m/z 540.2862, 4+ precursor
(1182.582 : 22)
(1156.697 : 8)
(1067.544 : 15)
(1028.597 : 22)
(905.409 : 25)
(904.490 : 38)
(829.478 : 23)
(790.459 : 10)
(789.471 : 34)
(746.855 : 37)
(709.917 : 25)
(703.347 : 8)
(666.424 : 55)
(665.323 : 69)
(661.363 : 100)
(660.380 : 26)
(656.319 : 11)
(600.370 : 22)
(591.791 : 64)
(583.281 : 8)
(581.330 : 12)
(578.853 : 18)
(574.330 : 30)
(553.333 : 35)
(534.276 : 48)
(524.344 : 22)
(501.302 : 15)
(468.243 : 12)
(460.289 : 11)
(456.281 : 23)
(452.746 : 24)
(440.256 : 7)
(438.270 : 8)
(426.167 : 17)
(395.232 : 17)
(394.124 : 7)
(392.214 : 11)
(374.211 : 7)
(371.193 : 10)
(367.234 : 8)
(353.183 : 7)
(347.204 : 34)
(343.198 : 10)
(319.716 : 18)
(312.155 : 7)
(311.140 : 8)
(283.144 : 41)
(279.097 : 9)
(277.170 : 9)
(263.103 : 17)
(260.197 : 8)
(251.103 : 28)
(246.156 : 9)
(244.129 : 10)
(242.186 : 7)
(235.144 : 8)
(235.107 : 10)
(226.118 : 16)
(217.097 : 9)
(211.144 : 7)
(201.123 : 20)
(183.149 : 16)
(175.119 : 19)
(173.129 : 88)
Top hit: IKVDPIYFDYDKSNITAR
Confidence in the match: high, 99%
Other possibilities: nothing close
Modified residues: none; Formula: C99H152N24O30; Theoretical neutral mass: 2157.1106 Da; Precursor error: +2.3 ppm; Intensity explained: 65%; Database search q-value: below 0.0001
Annotation:
(1182.582 : 22) (y10+)
(1156.697 : 8) (unassigned)
(1067.544 : 15) (y9+)
(1028.597 : 22) (unassigned)
(905.409 : 25) (unassigned)
(904.490 : 38) (y8+)
(829.478 : 23) (b7+)
(790.459 : 10) (unassigned)
(789.471 : 34) (unassigned)
(746.855 : 37) (y12++)
(709.917 : 25) (unassigned)
(703.347 : 8) (unassigned)
(666.424 : 55) (b6+)
(665.323 : 69) (y11++)
(661.363 : 100) (y6+)
(660.380 : 26) (unassigned)
(656.319 : 11) (y11-H2O++)
(600.370 : 22) (unassigned)
(591.791 : 64) (y10++)
(583.281 : 8) (y10-NH3++)
(581.330 : 12) (unassigned)
(578.853 : 18) (unassigned)
(574.330 : 30) (y5+)
(553.333 : 35) (b5+)
(534.276 : 48) (y9++)
(524.344 : 22) (unassigned)
(501.302 : 15) (unassigned)
(468.243 : 12) (unassigned)
(460.289 : 11) (y4+)
(456.281 : 23) (b4+)
(452.746 : 24) (y8++)
(440.256 : 7) (unassigned)
(438.270 : 8) (b4-H2O+)
(426.167 : 17) (internal YFD)
(395.232 : 17) (y7++)
(394.124 : 7) (internal DYD)
(392.214 : 11) (unassigned)
(374.211 : 7) (unassigned)
(371.193 : 10) (unassigned)
(367.234 : 8) (unassigned)
(353.183 : 7) (unassigned)
(347.204 : 34) (y3+)
(343.198 : 10) (internal KVD)
(319.716 : 18) (unassigned)
(312.155 : 7) (internal VDP)
(311.140 : 8) (internal YF)
(283.144 : 41) (internal YF-CO)
(279.097 : 9) (internal DY)
(277.170 : 9) (b5++)
(263.103 : 17) (internal FD)
(260.197 : 8) (unassigned)
(251.103 : 28) (internal DY-CO)
(246.156 : 9) (y2+)
(244.129 : 10) (internal DK)
(242.186 : 7) (b2+)
(235.144 : 8) (unassigned)
(235.107 : 10) (internal FD-CO)
(226.118 : 16) (unassigned)
(217.097 : 9) (unassigned)
(211.144 : 7) (internal PI)
(201.123 : 20) (unassigned)
(183.149 : 16) (internal PI-CO)
(175.119 : 19) (y1+)
(173.129 : 88) (unassigned)

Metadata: The biological material was derived from Maribacter sp. MAR_2009_72. Conditions of this sample: strain: MAR_2009_72 (DSM 29384); material: cells; medium: HaHa_100V with 0.3 g/L casamino acids; treatment: galactose; dose: 2 g/L; time: harvest at OD600 0.25. The peptides result from digestion with trypsin. Acquisition: HCD on Q Exactive HF.